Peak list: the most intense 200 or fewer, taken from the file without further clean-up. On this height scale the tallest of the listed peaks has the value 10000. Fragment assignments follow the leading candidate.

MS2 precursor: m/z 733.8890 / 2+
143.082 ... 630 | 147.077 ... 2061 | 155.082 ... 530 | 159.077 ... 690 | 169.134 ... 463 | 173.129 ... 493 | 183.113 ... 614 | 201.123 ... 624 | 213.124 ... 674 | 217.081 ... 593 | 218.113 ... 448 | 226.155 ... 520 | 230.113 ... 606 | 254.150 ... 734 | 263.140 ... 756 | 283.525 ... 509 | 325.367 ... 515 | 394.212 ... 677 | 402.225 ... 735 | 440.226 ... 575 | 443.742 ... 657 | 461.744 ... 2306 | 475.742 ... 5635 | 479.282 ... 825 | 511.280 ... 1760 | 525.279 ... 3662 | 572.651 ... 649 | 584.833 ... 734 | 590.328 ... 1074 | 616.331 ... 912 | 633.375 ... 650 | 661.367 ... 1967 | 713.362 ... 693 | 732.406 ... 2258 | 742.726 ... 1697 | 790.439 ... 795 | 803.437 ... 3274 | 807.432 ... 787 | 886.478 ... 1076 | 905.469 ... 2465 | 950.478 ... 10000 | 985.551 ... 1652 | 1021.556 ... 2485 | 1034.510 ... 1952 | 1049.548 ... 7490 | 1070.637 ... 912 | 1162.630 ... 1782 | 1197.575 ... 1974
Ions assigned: 147.077 = y2, 218.113 = y3, 905.469 = y10, 661.367 = b5, 803.437 = b7, 402.225 = b7 2+, 950.478 = b8, 475.742 = b8 2+, 1049.548 = b9, 525.279 = b9 2+, 1162.630 = b10, 886.478 = b8-CH4SO, 985.551 = b9-CH4SO, 616.331 = b11-H2O 2+, 633.375 = a5, 1021.556 = a9, 143.082 = int. AA, 159.077 = int. SA, 173.129 = int. LS-CO, 183.113 = int. LS-H2O, 201.123 = int. LS, 230.113 = int. SAA, 263.140 = int. YV
Putative peptide: IERYVAAM(ox)VLSAAG - 0.99
PTMs: oxidation on M8; Formula: C64H107N17O20S; Explained intensity: 67%; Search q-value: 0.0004; Protein's organism: Mus musculus

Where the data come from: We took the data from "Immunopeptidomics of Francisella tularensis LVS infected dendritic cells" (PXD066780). Enzyme field: none; sample not digested. Spectrometer: Q Exactive.